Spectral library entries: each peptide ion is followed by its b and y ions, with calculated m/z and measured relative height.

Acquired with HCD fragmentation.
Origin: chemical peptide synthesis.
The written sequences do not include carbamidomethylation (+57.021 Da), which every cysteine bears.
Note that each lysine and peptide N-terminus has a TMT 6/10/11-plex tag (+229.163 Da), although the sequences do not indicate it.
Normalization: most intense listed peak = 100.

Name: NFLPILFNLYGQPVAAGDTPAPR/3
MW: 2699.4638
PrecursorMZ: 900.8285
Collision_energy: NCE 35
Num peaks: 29
175.119 4 y1
272.172 12 y2
343.209 1 y3
344.213 6 b1
440.262 16 y4
491.282 23 b2
526.280 4 y11^2
541.309 53 y5
604.366 79 b3
656.336 3 y6
701.418 7 b4
713.358 14 y7
784.395 16 y8
814.502 90 b5
855.432 28 y9
927.586 69 b6
954.500 8 y10
1051.553 100 y11
1074.655 15 b7
1179.612 6 y12
1188.698 21 b8
1236.633 34 y13
1301.782 8 b9
1399.696 16 y14
1464.845 2 b10
1512.781 2 y15
1521.867 2 b11
1626.823 1 y16
1649.925 2 b12

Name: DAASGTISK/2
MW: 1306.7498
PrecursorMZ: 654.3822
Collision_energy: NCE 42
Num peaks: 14
345.197 100 b1
376.276 74 y1
416.234 74 b2
463.308 100 y2
487.271 51 b3
574.303 25 b4
576.392 19 y3
631.325 30 b5
732.373 80 b6
734.461 34 y5
821.493 42 y6
845.457 29 b7
932.489 17 b8
963.567 26 y8

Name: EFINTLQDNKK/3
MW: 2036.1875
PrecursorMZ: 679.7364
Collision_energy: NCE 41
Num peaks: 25
359.213 100 b1
367.270 7 y2^2
376.276 46 y1
424.292 56 y3^2
481.805 6 y4^2
506.281 98 b2
545.835 8 y5^2
602.377 6 y6^2
619.365 54 b3
652.901 6 y7^2
709.922 11 y8^2
733.408 53 b4
733.534 7 y2
766.464 7 y9^2
831.467 5 b10^2
834.456 30 b5
839.998 6 y10^2
847.577 20 y3
947.540 12 b6
962.604 13 y4
1075.599 9 b7
1090.662 14 y5
1190.625 16 b8
1203.746 7 y6
1418.837 5 y8

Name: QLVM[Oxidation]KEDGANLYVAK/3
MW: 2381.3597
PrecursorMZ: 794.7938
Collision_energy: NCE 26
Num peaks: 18
358.229 18 b1
376.276 18 y1
447.313 27 y2
471.313 9 b2
546.381 27 y3
570.381 9 b3
602.362 9 b6^2
659.876 100 b7^2
709.445 36 y4
723.905 18 b9^2
780.926 27 b10^2
822.529 9 y5
837.468 45 b11^2
919.000 27 b12^2
936.572 18 y6
968.534 18 b13^2
1013.076 9 y14^2
1064.630 45 y8